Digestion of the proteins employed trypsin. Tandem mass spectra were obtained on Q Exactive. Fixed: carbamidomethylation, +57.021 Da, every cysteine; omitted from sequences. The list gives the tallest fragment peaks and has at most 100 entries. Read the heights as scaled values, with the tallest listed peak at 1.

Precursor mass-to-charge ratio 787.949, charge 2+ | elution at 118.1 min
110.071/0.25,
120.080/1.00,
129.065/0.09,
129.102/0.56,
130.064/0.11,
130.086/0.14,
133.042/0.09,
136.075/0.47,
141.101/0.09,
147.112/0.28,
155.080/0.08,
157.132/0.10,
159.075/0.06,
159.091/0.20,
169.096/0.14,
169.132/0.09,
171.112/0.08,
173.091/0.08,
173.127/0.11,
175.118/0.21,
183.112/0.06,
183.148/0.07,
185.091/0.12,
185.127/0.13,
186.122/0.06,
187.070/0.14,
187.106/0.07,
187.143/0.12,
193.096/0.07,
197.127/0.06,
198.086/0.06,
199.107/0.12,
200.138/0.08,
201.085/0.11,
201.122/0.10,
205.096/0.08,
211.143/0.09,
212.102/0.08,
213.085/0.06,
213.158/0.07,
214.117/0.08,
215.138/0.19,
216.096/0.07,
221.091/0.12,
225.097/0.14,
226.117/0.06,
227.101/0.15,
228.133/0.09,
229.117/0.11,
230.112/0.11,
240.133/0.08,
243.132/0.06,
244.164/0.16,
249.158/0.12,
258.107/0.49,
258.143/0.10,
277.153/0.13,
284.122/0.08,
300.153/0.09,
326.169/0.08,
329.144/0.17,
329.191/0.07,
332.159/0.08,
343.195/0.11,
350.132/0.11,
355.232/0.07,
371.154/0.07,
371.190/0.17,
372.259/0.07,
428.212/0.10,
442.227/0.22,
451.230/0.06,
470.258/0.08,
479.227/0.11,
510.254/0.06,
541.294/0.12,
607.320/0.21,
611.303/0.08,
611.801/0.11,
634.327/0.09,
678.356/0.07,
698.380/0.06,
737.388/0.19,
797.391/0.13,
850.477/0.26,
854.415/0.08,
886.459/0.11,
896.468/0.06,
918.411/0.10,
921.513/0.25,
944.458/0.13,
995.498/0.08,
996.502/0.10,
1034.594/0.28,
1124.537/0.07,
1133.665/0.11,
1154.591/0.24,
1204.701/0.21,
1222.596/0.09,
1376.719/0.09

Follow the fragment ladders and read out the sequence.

Precursor m/z 787.949 at 2+ works out to 1573.883 Da neutral mass.

y ladder, starting at 19.018 for water plus a proton, read from the C-terminus:
y1 147.112: +128.094 = K
y2 244.164: +97.052 = P
y3 372.259: +128.095 = K
y(n) 850.477: +478.218 = a gap (residues unknown)
y(n) 921.513: +71.036 = A
y(n) 1034.594: +113.081 = L/I
y(n) 1133.665: +99.071 = V
y(n) 1204.701: +71.036 = A
Step from the last y ion to MH+: 370.19 = a gap (residues unknown)

b ions: N-terminus first, starting mass one proton (1.007):
b(n) 187.070: +186.063 = possibly W, or A + D, or E + G (order not shown)
b(n) 258.107: +71.037 = A
b(n) 371.190: +113.083 = L/I
b(n) 442.227: +71.037 = A
b(n) 541.294: +99.067 = V

Result: [gap 186.063]ALAVLA[gap 478.218]KPK, incomplete where a mass is shown. L is written for L/I.

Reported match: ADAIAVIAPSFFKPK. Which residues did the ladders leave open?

186.063 = AD (calculated 186.064)
478.218 = PSFF (calculated 478.222)
Its calculated mass is 1573.887 Da, and the precursor gives 1573.883.

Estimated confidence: 99%
Fragment ions: 147.112 y1, 244.164 y2, 372.259 y3, 850.477 y7, 921.513 y8, 1034.594 y9, 1133.665 y10, 1204.701 y11, 187.070 b2, 258.107 b3, 371.190 b4, 442.227 b5, 541.294 b6, 129.102 y1-H2O, 130.086 y1-NH3, 355.232 y3-NH3, 159.075 a2, 230.112 a3, 343.195 a4, 300.153 internal DAI, 332.159 internal PSF, 479.227 internal PSFF, 607.320 internal PSFFK, 120.080 imm F